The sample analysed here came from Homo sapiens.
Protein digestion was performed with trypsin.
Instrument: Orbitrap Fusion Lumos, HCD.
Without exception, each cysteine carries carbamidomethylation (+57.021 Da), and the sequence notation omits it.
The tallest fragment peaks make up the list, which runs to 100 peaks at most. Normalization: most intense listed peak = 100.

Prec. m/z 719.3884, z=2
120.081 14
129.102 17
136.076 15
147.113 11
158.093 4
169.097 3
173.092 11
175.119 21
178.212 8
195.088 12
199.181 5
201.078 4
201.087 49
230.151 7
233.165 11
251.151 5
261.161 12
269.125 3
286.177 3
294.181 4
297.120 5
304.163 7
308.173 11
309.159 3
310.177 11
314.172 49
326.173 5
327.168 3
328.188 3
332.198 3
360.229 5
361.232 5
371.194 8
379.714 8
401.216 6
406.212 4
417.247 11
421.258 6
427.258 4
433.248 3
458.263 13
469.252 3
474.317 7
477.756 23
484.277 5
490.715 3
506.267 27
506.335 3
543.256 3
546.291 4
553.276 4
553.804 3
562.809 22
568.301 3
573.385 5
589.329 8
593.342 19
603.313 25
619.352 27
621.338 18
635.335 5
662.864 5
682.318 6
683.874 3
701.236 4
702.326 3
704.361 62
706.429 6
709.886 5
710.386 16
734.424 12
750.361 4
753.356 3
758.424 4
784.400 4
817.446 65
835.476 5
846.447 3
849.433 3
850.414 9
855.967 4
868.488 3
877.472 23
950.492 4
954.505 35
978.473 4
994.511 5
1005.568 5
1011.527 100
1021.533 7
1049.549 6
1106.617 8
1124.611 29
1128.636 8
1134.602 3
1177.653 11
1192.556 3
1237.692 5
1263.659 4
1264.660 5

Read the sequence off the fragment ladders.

Charge 2+ and m/z 719.3884 put the neutral mass of the precursor at 1436.762 Da.

y series | from C-terminus | start H2O + H+ (19.018):
y1 175.119: +156.101 = R
y2 304.163: +129.044 = E
y3 417.247: +113.084 = L/I
y4 546.291: +129.044 = E
y5 603.313: +57.022 = G
y6 704.361: +101.048 = T
y7 817.446: +113.085 = L/I
y8 954.505: +137.059 = H
y9 1011.527: +57.022 = G
y10 1124.611: +113.084 = L/I
y11 1237.692: +113.081 = L/I
Step from the final y ion to the whole peptide (MH+): 200.08 = a gap that could be A + E

b ions: N-terminus first, starting mass one proton (1.007):
b2 201.087: +200.080 = a gap that could be A + E
b3 314.172: +113.085 = L/I
b4 427.258: +113.086 = L/I
b5 484.277: +57.019 = G
b6 621.338: +137.061 = H
b7 734.424: +113.086 = L/I
b8 835.476: +101.052 = T
b10 1021.533: +186.057 = a gap that could be A + D, or E + G
b12 1263.659: +242.126 = a gap that could be E + L/I, or K + N
From the end of the b ladder to the whole peptide (MH+, less water): 156.10 = R

Combined: [gap 200.080]LLGHLTGELER. These steps give only the mass of each gap. L stands for leucine or isoleucine, which have the same mass.

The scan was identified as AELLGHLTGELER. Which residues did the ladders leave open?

200.080: AE, 200.080 by calculation
Peptide mass: 1436.762 Da (calculated).

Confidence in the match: 0.99
Fragment ions: 175.119 is y1; 304.163 is y2; 417.247 is y3; 546.291 is y4; 603.313 is y5; 704.361 is y6; 817.446 is y7; 954.505 is y8; 477.756 is y8(2+); 1011.527 is y9; 506.267 is y9(2+); 1124.611 is y10; 562.809 is y10(2+); 1237.692 is y11; 619.352 is y11(2+); 683.874 is y12(2+); 201.087 is b2; 314.172 is b3; 427.258 is b4; 484.277 is b5; 621.338 is b6; 734.424 is b7; 835.476 is b8; 1021.533 is b10; 1263.659 is b12; 158.093 is y1-NH3; 553.804 is y10-H2O(2+); 173.092 is a2; 286.177 is a3; 593.342 is a6; 706.429 is a7; 710.386 is parent-H2O(2+); 195.088 is int. GH; 251.151 is int. HL; 308.173 is int. LGH; 421.258 is int. LLGH; 1264.660 is b12 13C